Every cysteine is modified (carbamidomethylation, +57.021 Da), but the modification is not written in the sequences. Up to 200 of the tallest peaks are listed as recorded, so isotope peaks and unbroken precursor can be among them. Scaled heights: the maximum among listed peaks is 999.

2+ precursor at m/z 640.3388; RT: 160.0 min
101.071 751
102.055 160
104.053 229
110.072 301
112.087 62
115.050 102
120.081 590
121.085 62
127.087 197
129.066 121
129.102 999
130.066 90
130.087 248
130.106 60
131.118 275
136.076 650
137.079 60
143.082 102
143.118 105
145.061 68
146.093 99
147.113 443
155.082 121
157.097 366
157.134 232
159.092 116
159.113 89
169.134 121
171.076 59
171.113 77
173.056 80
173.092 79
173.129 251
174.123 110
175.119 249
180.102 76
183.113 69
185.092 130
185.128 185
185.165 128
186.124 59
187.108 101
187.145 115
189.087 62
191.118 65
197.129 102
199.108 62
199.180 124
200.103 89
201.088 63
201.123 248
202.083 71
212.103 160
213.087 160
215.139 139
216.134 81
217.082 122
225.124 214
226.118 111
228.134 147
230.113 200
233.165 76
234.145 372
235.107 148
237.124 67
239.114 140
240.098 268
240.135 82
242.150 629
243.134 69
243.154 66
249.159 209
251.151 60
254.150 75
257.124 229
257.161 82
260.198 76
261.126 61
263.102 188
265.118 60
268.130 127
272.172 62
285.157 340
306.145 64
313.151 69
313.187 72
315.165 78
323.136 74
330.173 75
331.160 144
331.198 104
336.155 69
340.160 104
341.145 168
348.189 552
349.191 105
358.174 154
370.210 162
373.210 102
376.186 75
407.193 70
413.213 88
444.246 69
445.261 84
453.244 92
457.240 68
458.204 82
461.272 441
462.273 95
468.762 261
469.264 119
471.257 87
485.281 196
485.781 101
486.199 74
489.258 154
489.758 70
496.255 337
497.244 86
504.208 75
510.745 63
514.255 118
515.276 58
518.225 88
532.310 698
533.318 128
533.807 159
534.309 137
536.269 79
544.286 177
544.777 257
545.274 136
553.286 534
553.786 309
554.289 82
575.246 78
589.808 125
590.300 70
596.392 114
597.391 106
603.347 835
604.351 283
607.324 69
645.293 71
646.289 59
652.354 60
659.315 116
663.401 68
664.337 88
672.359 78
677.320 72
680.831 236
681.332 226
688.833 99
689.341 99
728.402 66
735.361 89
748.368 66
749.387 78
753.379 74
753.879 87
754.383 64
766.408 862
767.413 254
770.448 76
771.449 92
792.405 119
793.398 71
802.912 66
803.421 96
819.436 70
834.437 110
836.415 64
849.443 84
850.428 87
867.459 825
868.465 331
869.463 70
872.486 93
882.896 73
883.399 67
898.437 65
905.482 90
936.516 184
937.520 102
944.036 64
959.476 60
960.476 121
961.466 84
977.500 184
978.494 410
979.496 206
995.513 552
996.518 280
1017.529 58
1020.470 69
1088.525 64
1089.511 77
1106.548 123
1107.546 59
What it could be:
* [+43.0058]-LQQTYAALNSK [very high, 99%]
Elemental formula: C55H90N16O19
Calculated mass: 1278.6568 Da
Precursor mass error: +4.9 ppm
Share of listed intensity explained: 51%
Fragment annotation: immonium Q at 101.07, a1 at 129.10, y1-NH3 at 130.09, a1 iso1 at 130.11, immonium Y at 136.08, immonium Y iso1 at 137.08, AA internal at 143.08, y1 at 147.11, b1 at 157.10, AL-CO internal at 157.13, AL internal at 185.13, NS internal at 202.08, QT-H2O internal at 212.10, y2-H2O at 216.13, LN internal at 228.13, QT internal at 230.11, y2 at 234.15, YA internal at 235.11, TY-CO internal at 237.12, QQ internal at 257.12, a2 at 257.16, TY internal at 265.12, b2-NH3 at 268.13, b2 at 285.16, YAA internal at 306.15, LNS internal at 315.17, y3-NH3 at 331.16, TYA internal at 336.16, QQT-H2O internal at 340.16, y3 at 348.19, y3 iso1 at 349.19, QQT internal at 358.17, AALN internal at 370.21, TYAA internal at 407.19, b3 at 413.21, y4-NH3 at 444.25, y4 at 461.27, y4 iso1 at 462.27, y9-H2O 2+ at 489.26, y9-H2O 2+ iso1 at 489.76, b4-H2O at 496.26, y5 at 532.31, y5 iso1 at 533.32, y10-H2O 2+ at 553.29, y10-H2O 2+ iso1 at 553.79, y10-H2O 2+ iso2 at 554.29, y6 at 603.35, y6 iso1 at 604.35, b5-H2O at 659.32, b5 at 677.32, b6 at 748.37, y7-NH3 at 749.39, y7 at 766.41, y7 iso1 at 767.41, y8-H2O at 849.44, y8-NH3 at 850.43, y8 at 867.46, y8 iso1 at 868.47, y8 iso2 at 869.46, y9-H2O at 977.50, y9-NH3 at 978.49, y9-NH3 iso1 at 979.50, y9 at 995.51, y9 iso1 at 996.52, y10-NH3 at 1106.55, y10-NH3 iso1 at 1107.55

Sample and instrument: The specimen is from Homo sapiens. Sample conditions: material: cell line; strain: SNU119. The proteins were cleaved with trypsin. Dissociation method: HCD.